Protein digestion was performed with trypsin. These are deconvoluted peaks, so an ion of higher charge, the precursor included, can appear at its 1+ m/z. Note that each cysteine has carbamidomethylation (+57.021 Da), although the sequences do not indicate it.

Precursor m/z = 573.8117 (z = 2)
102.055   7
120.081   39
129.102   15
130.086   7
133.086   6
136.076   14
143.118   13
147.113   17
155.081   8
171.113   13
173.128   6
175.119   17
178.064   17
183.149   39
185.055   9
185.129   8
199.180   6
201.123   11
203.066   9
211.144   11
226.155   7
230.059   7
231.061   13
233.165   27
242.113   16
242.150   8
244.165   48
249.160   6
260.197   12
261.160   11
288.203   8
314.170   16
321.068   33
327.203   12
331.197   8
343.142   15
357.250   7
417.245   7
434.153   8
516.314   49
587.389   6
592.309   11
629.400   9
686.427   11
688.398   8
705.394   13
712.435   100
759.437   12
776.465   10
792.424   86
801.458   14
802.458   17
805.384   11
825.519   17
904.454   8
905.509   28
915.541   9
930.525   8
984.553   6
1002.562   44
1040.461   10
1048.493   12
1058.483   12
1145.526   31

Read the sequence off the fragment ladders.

With m/z 573.8117 and charge 2+, the precursor has a neutral mass of 1145.609 Da.

For the y series, read from the C-terminus and start from water plus a proton (19.018):
y1 147.113: +128.095 = K
y2 244.165: +97.052 = P
y3 331.197: +87.032 = S
y5 592.309: +261.112 = possibly F + N
y6 705.394: +113.085 = L/I
y7 792.424: +87.030 = S
y8 905.509: +113.085 = L/I
y9 1002.562: +97.053 = P
The gap from the last y ion to the whole peptide (MH+) is 144.05, which corresponds to possibly G + S

These steps get as far as [144.05]PLSL[261.112]SPK, leaving the gaps open. L is written for L/I.

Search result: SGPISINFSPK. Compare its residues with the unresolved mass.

The gap of 144.05 is SG, calculated 144.053.
The gap of 261.112 is NF, calculated 261.111.
Calculated mass 1145.608 Da; observed 1145.609 Da.

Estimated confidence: very high
Fragment matches: y7 792.424 | y2 244.165 | y9 1002.562 | imm F 120.081 | y8 905.509 | y1 147.113 | b3 242.113 | y3-NH3 314.170 | y1-H2O 129.102 | y6 705.394 | y5 592.309 | y3 331.197 | y1-NH3 130.086 | y2-H2O 226.155 | y9-H2O 984.553